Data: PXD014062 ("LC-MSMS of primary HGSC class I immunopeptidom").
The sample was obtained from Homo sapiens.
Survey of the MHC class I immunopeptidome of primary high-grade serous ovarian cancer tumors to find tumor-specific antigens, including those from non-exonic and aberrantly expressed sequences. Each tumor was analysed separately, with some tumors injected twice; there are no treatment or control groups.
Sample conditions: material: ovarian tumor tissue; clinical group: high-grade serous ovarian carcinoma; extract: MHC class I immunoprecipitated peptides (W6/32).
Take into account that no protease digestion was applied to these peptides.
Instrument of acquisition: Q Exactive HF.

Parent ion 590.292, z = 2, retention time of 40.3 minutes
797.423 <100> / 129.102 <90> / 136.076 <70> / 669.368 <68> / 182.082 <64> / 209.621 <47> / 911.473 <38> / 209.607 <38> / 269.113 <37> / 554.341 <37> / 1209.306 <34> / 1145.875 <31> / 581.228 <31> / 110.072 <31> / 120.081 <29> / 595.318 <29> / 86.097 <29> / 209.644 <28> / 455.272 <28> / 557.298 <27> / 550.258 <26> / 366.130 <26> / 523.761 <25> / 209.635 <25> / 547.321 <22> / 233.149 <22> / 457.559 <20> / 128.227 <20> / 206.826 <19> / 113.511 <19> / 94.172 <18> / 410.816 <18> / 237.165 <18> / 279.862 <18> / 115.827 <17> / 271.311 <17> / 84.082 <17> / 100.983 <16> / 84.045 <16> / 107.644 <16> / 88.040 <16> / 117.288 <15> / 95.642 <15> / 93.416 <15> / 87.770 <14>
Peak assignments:
182.082: y(1)
269.113: y(2)
455.272: b(4)
554.341: b(5)
669.368: b(6)
797.423: b(7)
911.473: b(8)
366.130: y(3)-NH3
84.045: Imm-Q-NH3
86.097: Imm-L/I
88.040: Imm-D
136.076: Imm-Y
Shortlist:
  GRIQVDQNSY | 99%
Modified residues: none; Chemical formula: C49H78N16O18; Intensity explained: 39%; Backbone bonds with an ion: 6 of 9; From protein: Scinderin (SCIN, Q9Y6U3); Precursor neutral mass: 1178.569 Da